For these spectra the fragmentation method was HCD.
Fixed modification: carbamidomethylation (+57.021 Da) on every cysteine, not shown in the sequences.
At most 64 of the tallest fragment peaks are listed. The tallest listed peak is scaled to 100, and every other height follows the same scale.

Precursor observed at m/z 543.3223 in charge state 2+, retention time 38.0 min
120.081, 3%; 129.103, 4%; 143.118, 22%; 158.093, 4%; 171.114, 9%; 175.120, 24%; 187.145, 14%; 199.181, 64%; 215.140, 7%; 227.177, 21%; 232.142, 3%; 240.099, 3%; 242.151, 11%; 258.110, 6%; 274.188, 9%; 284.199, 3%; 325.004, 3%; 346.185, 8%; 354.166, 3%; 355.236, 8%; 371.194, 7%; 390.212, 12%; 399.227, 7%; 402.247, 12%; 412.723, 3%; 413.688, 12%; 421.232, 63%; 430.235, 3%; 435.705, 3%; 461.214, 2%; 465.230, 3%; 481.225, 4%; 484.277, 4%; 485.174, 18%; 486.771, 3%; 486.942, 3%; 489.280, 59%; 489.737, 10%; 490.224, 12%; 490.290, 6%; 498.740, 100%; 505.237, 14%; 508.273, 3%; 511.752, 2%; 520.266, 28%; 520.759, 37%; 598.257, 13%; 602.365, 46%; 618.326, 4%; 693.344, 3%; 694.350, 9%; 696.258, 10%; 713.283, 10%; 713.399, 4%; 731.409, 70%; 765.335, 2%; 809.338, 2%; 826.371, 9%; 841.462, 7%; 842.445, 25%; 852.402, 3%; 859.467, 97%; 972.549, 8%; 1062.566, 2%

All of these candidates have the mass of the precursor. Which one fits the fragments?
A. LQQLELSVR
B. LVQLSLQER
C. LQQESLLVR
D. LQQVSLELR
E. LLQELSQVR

LLQELSQVR, candidate E.

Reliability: 99%
Ion assignments:
158.093: y1-NH3
175.120: y1
199.181: a2
227.177: b2
240.099: int. QE-H2O
242.151: int. LQ
258.110: int. QE
274.188: y2
355.236: b3
371.194: int. LQE
402.247: y3
421.232: y7-H2O 2+
430.235: y7 2+
484.277: b4
489.280: y4
602.365: y5
713.399: y6-H2O
731.409: y6
841.462: y7-H2O
842.445: y7-NH3
859.467: y7
972.549: y8